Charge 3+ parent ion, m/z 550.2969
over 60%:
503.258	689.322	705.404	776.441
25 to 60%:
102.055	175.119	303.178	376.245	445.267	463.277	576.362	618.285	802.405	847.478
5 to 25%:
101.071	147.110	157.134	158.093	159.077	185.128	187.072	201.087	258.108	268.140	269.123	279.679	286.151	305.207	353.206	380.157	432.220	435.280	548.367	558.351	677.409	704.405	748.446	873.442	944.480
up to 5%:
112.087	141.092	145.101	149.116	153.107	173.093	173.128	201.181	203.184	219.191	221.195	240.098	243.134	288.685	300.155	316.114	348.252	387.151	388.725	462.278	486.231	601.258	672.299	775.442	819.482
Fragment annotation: 175.119: y1 +R, 303.178: y2 +Q, 432.220: y3 +E, 503.258: y4 +A, 618.285: y5 +D, 689.322: y6 +A, 802.405: y7 +I, 873.442: y8 +A, 944.480: y9 +A, 376.245: b1 +[iTRAQ8plex]-A, 463.277: b2 +S, 576.362: b3 +L, 705.404: b4 +E, 776.441: b5 +A, 847.478: b6 +A, 158.093: y1-NH3, 286.151: y2-NH3, 486.231: y4-NH3, 601.258: y5-NH3, 672.299: y6-NH3, 445.267: b2-H2O, 558.351: b3-H2O, 348.252: a1, 548.367: a3, 677.409: a4, 748.446: a5, 819.482: a6, 157.134: int(AI-CO), 159.077: int(AD-CO), 173.093: int(EA-CO), 185.128: int(AI), 187.072: int(AD), 201.087: int(EA), 240.098: int(EQ-H2O), 243.134: int(LE), 258.108: int(EQ), 300.155: int(IAD), 316.114: int(DAE), 387.151: int(ADAE), 101.071: immonium Q, 102.055: immonium E, 112.087: immonium R-NH3
Putative peptide: [iTRAQ8plex]-ASLEAAIADAEQR
ID confidence: confident
Modifications: an iTRAQ 8-plex tag on the N-terminus; Error: -2.8 ppm; Share of listed intensity explained: 89%; Order not shown by the fragments: none

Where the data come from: Sample source (organism): Capra hircus. Sample details: strain: Anhui white goat; material: ovary; itraq mix: prepubertal and pubertal ovaries. Digestion: trypsin. What were the spectra measured on? Q Exactive HF.